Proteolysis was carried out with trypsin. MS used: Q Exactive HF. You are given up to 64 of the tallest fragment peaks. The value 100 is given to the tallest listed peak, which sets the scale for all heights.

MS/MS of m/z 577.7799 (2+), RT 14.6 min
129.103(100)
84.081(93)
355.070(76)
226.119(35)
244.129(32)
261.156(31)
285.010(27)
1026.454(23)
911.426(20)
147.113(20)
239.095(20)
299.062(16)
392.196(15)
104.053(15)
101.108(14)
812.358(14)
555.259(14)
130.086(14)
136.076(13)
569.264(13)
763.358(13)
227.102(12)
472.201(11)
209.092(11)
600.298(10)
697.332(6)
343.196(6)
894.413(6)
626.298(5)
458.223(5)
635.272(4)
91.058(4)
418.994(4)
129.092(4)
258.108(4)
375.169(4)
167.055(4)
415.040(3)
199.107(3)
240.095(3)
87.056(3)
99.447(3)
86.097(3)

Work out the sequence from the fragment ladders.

The precursor ion at m/z 577.7799 carries charge 2+, so its neutral mass is 1153.545 Da.

y ladder, starting at 19.018 for water plus a proton, read from the C-terminus:
y1 147.113: +128.095 = K
y2 261.156: +114.043 = N
y3 392.196: +131.040 = M
y4 555.259: +163.063 = Y
y5 626.298: +71.039 = A
y6 697.332: +71.034 = A
y7 812.358: +115.026 = D
y8 911.426: +99.068 = V
y9 1026.454: +115.028 = D
Final y -> MH+: 128.10 = K

The b series goes from the N-terminus, and its starting value is a proton (1.007):
b2 244.129: +243.122 = a gap that fits D + K, or R + S (order open)
b3 343.196: +99.067 = V
b4 458.223: +115.027 = D
b6 600.298: +142.075 = a gap consistent with A + A
b7 763.358: +163.060 = Y
From the end of the b ladder to the whole peptide (MH+, less water): 373.18 = a gap (residues unknown)

The matched sequence, KDVDAAYMNK, has a theoretical mass of 1153.544 Da.

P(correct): 99%
Fragment matches: imm K-NH3 = 84.081, imm N = 87.056, a1 = 101.108, imm M = 104.053, y1-H2O = 129.103, y1-NH3 = 130.086, imm Y = 136.076, y1 = 147.113, b2-H2O = 226.119, b2-NH3 = 227.102, b2 = 244.129, internal DAA = 258.108, y2 = 261.156, b3 = 343.196, y3-NH3 = 375.169, y3 = 392.196, b4 = 458.223, y4 = 555.259, parent-NH3++ = 569.264, b6 = 600.298, y5 = 626.298, y6 = 697.332, b7 = 763.358, y7 = 812.358, y8 = 911.426, y9 = 1026.454